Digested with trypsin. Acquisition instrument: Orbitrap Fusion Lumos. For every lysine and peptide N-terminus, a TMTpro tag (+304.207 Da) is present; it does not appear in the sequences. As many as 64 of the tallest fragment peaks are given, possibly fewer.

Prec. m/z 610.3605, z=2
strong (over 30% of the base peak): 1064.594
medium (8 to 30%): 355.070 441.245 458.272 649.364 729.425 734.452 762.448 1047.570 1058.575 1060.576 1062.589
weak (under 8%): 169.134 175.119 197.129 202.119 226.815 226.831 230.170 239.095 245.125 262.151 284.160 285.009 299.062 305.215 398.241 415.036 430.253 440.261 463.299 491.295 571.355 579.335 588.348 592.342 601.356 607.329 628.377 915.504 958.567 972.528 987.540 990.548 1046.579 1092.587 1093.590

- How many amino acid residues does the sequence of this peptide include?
  Peptide length = 8 residues.

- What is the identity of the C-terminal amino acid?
  Arginine, R.

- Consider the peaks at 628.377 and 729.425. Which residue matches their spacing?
  The interval measures 101.048 and matches threonine (T), residue mass 101.048.

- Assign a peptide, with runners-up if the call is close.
  WTGIPVSR - 99%

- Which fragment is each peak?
  175.119 y1, 245.125 y2-NH3, 262.151 y2, 284.160 internal PVS, 305.215 whole tag, 440.261 y4-H2O, 441.245 y4-NH3, 458.272 y4, 463.299 a1, 491.295 b1, 571.355 y5, 592.342 b2, 601.356 p-H2O++, 628.377 y6, 649.364 b3, 729.425 y7, 734.452 a4, 762.448 b4, 958.567 b6

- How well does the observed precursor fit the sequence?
  The calculated m/z equals 610.3595; accordingly, the error equals +1.6 ppm.

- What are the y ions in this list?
  y1, y2, y4, y5, y6 and y7.